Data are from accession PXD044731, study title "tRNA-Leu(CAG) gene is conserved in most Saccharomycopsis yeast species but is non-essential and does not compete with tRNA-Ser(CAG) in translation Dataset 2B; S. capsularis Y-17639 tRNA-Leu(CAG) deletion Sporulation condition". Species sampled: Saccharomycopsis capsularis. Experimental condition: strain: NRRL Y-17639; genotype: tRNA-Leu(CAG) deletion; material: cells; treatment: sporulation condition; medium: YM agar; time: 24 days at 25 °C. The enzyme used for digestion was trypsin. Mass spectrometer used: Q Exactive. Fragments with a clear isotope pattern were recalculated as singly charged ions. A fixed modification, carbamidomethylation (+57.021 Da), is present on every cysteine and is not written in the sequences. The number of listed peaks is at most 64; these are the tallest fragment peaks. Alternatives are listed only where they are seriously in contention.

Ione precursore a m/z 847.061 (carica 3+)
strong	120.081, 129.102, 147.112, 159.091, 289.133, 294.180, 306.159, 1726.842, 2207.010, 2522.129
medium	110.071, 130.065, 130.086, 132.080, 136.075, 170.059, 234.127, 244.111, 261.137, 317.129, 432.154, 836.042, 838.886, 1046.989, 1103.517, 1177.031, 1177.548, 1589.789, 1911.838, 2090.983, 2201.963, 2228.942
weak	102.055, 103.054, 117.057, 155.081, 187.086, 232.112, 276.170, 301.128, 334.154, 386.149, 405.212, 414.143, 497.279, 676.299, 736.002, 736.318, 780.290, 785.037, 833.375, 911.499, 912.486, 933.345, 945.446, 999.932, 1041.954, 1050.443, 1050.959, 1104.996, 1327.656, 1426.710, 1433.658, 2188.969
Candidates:
1. WFDSNYHYVR[Methyl]PTFSNSTEFK (confidence 75%)
Observed mass: 2538.161 Da
Ions assigned: 147.112 = y1; 294.180 = y2; 306.159 = y5++; 1327.656 = y11; 1426.710 = y12; 1589.789 = y13; 1726.842 = y14; 945.446 = y15++; 2090.983 = y17; 1103.517 = y18++; 1177.031 = y19++; 334.154 = b2; 129.102 = y1-H2O; 130.086 = y1-NH3; 276.170 = y2-H2O; 405.212 = y3-H2O; 2188.969 = y18-NH3; 933.345 = b7-NH3; 1911.838 = b15-NH3; 999.932 = b16-NH3++; 2228.942 = b18-NH3; 301.128 = int. YH; 102.055 = imm E; 110.071 = imm H; 120.081 = imm F; 136.075 = imm Y; 159.091 = imm W